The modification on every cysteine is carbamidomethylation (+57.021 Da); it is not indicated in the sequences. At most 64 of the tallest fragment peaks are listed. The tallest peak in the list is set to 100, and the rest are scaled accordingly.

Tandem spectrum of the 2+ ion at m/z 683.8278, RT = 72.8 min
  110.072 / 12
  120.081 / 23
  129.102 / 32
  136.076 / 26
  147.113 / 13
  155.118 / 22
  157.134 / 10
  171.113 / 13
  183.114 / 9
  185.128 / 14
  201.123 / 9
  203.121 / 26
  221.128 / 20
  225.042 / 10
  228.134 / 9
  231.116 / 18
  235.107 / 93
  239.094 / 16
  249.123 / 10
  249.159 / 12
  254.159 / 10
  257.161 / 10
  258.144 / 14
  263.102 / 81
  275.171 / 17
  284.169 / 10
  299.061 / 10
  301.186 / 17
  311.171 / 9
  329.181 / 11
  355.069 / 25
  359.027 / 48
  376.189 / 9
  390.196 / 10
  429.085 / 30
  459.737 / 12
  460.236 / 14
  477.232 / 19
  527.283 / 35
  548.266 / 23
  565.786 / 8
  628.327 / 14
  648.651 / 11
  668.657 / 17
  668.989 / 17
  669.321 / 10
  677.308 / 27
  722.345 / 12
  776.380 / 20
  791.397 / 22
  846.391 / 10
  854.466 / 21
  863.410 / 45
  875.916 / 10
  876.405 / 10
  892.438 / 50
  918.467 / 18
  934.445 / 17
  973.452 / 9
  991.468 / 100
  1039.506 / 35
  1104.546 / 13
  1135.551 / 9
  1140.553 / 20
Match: DFIGASVEASDQK (confidence 99%)
Modifications: none | Elemental formula: C58H91N15O23 | Calculated mass: 1365.6412 Da | Error: -0.1 ppm | Matched intensity: 46% | Bond coverage: 11 of 12 | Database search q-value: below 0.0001 | Protein match: CTP synthase (pyrG, A0ABN3ZDM4) | Position in protein: 523-535 | Precursor neutral mass: 1365.641 Da | Stretches of unproven order: D1-F2
Ion assignments: y10 at 991.468, a2 at 235.107, b2 at 263.102, y8 at 863.410, y1-18 at 129.102, y6 at 677.308, imm(F) at 120.081, y5 at 548.266, y7 at 776.380, y4 at 477.232, y9 at 934.445, y2 at 275.171, y2-17 at 258.144, y11 at 1104.546, internal-IG at 171.113, y1 at 147.113, internal-IGAS at 329.181, y2-18 at 257.161, y8-17 at 846.391, y3 at 390.196, b3 at 376.189, y10-18 at 973.452

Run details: Species: Bacillus atrophaeus ATCC 9372. Sample conditions: strain: ATCC 9372; material: spores; extract: SDS-PAGE single band, trypsin digest. Protease: trypsin. For these measurements the instrument was Q Exactive HF.